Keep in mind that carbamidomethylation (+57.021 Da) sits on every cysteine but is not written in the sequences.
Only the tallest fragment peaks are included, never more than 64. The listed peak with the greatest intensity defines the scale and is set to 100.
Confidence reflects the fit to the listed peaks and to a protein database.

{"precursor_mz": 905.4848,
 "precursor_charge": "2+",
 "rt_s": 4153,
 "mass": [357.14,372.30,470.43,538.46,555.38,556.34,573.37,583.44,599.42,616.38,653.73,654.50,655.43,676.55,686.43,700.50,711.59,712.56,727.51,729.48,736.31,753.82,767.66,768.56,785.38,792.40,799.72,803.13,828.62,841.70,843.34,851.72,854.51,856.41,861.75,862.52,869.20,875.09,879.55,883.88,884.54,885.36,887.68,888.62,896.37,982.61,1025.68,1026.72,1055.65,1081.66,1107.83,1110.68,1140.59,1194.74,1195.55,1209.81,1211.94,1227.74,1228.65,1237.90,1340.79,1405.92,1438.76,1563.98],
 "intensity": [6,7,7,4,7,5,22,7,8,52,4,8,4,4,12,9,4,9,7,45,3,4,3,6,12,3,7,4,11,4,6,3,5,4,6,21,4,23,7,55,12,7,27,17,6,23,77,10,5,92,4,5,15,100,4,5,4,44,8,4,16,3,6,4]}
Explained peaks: y3 372.30, y6 700.50, y9 1025.68, y10 1140.59, y11 1227.74, y12 1340.79, y13++ 727.51, b3 357.14, b7 785.38, b10 1110.68, b11 1209.81, b13 1438.76, b7-NH3 768.56, a5 555.38, a8 854.51, y9 iso1 1026.72, y11 iso1 1228.65
Peptide: LNELLSDPEVVNDPKK
Conf.: confident
Formula: C79H132N20O28; Calculated mass: 1808.9520 Da; Precursor error: +1.7 ppm; Share of listed intensity explained: 26%; Bond coverage: 8 of 15; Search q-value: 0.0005; Species: Bacillus subtilis; Neutral mass: 1808.955 Da

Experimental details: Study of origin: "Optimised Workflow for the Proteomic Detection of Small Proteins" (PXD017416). The material is from Bacillus subtilis subsp. subtilis str. 168. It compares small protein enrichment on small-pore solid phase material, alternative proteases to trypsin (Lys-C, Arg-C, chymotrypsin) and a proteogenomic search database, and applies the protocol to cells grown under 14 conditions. Sample details: strain: 168 trp+; material: cells; extract: Lys-C digest; method: LTQ Orbitrap Elite, CID. The digestion used trypsin. Which fragmentation method? CID. Fragment tolerance: 0.5 m/z.